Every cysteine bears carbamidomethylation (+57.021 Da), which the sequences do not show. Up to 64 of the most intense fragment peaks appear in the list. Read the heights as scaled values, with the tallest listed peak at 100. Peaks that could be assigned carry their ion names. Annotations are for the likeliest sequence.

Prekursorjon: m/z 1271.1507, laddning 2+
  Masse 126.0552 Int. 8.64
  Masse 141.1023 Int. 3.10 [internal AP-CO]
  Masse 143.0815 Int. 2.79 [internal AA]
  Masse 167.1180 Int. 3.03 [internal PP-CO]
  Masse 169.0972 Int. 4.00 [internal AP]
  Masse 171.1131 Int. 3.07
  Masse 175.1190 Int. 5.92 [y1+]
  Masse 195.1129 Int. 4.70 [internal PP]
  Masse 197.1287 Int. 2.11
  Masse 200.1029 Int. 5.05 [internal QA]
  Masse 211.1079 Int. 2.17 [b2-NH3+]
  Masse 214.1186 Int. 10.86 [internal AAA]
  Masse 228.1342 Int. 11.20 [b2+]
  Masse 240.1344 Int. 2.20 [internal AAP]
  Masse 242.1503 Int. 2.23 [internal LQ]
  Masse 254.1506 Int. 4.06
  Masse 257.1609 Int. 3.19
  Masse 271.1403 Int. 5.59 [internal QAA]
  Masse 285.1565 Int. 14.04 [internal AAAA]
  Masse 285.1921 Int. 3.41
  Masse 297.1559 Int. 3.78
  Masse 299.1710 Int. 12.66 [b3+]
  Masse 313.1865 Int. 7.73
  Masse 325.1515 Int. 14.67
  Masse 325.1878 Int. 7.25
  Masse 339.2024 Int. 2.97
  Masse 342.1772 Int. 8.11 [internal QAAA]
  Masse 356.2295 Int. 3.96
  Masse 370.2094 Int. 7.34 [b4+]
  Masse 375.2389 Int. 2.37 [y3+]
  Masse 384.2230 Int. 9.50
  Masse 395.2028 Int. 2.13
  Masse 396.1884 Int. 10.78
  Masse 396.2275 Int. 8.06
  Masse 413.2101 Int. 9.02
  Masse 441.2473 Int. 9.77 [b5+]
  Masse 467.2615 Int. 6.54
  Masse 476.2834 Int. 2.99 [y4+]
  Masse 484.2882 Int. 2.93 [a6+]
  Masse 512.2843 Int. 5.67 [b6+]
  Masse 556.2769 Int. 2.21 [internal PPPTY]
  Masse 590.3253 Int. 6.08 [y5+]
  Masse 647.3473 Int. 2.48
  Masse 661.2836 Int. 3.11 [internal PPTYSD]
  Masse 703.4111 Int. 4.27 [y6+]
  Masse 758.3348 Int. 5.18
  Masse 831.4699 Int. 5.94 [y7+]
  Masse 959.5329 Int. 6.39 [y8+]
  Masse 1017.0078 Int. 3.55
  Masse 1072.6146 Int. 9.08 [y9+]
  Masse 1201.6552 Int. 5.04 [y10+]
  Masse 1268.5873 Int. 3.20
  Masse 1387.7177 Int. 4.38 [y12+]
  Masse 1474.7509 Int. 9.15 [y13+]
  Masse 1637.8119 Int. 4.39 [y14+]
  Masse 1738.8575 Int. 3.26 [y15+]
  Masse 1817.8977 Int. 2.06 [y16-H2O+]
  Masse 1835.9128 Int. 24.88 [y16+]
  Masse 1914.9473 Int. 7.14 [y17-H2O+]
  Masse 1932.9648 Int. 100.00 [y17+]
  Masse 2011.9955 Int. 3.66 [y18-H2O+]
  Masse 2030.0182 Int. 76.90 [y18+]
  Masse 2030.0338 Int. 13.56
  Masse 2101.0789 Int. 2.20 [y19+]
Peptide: VQAAAAPPPTYSDAELQQLNTSLR
ID confidence: 99%
Alternatives: none
Chemical formula: C110H177N31O38 | Precursor error: -0.1 ppm | Share of listed intensity explained: 75% | Bond coverage: 20 of 23 | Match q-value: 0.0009 | Protein match: Ubiquitin-like protein 7 isoform X1 (LOC118274048, A0A9R0DC52) | Location: 83-106 | Species: Spodoptera frugiperda | Residues whose order the peaks leave open: V1-Q2, D13-A14, S22-L23

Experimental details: Species in the dataset: Spodoptera frugiperda and Trichoplusia ni. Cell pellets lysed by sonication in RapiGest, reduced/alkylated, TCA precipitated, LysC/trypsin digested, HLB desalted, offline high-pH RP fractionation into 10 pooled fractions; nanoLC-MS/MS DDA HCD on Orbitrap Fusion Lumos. The digestion used trypsin. Fragment peaks have been charge-reduced to 1+ wherever their charge could be determined.